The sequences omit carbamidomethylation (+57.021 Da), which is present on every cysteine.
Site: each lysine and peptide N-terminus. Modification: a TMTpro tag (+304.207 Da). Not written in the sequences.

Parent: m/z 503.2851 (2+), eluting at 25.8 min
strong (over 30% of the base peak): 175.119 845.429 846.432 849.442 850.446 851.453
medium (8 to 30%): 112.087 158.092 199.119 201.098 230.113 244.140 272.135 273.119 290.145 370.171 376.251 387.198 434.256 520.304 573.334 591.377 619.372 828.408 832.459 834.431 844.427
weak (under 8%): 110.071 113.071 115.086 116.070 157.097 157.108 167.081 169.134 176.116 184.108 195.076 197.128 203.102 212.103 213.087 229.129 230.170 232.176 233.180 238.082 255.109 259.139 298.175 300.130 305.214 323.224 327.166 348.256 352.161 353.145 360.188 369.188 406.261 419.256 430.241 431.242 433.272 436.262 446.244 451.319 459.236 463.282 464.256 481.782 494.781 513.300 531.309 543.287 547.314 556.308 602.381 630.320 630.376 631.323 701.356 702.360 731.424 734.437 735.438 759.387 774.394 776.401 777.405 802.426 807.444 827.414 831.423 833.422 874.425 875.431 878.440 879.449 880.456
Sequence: ASGVPDR
Posterior probability: 99%
Mods: only the fixed ones | Elemental formula: C36[13C]7H73N11[15N]2O14 | Monoisotopic mass: 1004.5575 Da | Cleavages seen: 6 of 6 | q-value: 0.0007
Identified fragments: 175.12 y_1+, 619.37 b_4+, 370.17 y_3-NH3+, 387.20 y_3+, 520.30 b_3+, 272.14 y_2-H2O+, 591.38 a_4+, 290.15 y_2+, 158.09 y_1-NH3+, 376.25 b_1+, 273.12 y_2-NH3+, 112.09 imm. R-NH3, 305.21 cleaved tag, 463.28 b_2+, 630.32 y_6+, 348.26 a_1+, 157.11 y_1-H2O+, 543.29 y_5+, 369.19 y_3-H2O+

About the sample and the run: Taxon: Homo sapiens. Protein digestion was performed with trypsin. Fragmentation by HCD; spectra measured on Orbitrap Exploris 480.